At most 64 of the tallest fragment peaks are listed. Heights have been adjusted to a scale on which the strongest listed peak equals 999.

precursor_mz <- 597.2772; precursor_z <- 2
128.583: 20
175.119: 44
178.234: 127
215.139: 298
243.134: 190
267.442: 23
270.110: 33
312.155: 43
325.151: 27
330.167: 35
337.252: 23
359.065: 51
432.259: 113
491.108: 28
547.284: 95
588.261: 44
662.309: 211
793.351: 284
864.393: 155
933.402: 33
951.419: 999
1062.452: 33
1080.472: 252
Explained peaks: y1 +R at 175.119, y4 +SAV at 432.259, y5 +D at 547.284, y6 +D at 662.309, y7 +M at 793.351, y8 +A at 864.393, y9 +S at 951.419, y10 +E at 1080.472, b2 +IE at 243.134, b3 +S at 330.167, y9-H2O at 933.402, y10-H2O at 1062.452, b3-H2O at 312.155, a2 at 215.139
Candidate: IESAMDDSAVR, confident, 99%
Modifications: none
Elemental formula: C47H80N14O20S
Monoisotopic mass: 1192.5394 Da
Intensity explained: 88%
Cleavages seen: 8 of 10
Observed mass: 1192.540 Da
Order taken from the database: S8-V10

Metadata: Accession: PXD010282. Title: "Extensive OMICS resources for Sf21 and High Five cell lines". Species in the dataset: Spodoptera frugiperda and Trichoplusia ni. The sample: strain: High Five; material: cells; extract: tryptic peptides, high pH reversed-phase prefractionated; method: MaxQuant Andromeda peak list, HCD FTMS. Protease used: trypsin. Where isotope peaks gave a fragment's charge, it was converted to its singly charged m/z.